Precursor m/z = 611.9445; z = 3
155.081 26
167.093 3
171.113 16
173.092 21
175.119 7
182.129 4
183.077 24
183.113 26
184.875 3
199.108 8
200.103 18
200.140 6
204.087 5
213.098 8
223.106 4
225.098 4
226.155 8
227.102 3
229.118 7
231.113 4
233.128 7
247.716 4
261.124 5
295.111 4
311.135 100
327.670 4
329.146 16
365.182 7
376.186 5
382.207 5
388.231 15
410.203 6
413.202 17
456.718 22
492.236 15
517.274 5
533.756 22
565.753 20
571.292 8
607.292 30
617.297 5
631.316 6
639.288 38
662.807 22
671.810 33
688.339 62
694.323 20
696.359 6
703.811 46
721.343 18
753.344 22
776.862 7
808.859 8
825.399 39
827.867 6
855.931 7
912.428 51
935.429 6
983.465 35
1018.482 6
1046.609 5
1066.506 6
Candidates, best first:
  EAQVEFM[+15.9949]ASHGNEAARA (firm)
Modifications: oxidation on M7; Chemical formula: C75H116N24O28S; Calculated monoisotopic mass: 1832.8112 Da; Error: +0.3 ppm; Share of listed intensity explained: 73%; Cleavages seen: 11 of 16; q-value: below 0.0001; Source protein: ArfGAP with dual PH domains 1 (Adap1, E9PY16); Neutral mass: 1832.812 Da; Order not fixed by the main ion series: E1-Q3, A14-A17
Marked peaks: a2 = 173.092 | b2-H2O = 183.077 | int(AQ) = 200.103 | int(SH) = 225.098 | int(VE) = 229.118 | int(FM[+15.9949]) = 295.111 | b3-H2O = 311.135 | b3 = 329.146 | int(VEF) = 376.186 | y4 = 388.231 | b4-H2O = 410.203 | y8(2+) = 413.202 | y9(2+) = 456.718 | y10(2+) = 492.236 | y5 = 517.274 | y11-CH4SO(2+) = 533.756 | y11(2+) = 565.753 | y12-CH4SO(2+) = 607.292 | y6 = 631.316 | y12(2+) = 639.288 | y13-CH4SO(2+) = 671.810 | y7 = 688.339 | y13(2+) = 703.811 | y14-CH4SO(2+) = 721.343 | y14(2+) = 753.344 | y15-NH3(2+) = 808.859 | y8 = 825.399 | y9 = 912.428 | y10 = 983.465 | y11-CH4SO = 1066.506

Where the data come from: The samples were not digested with a protease. MS instrument: Q Exactive.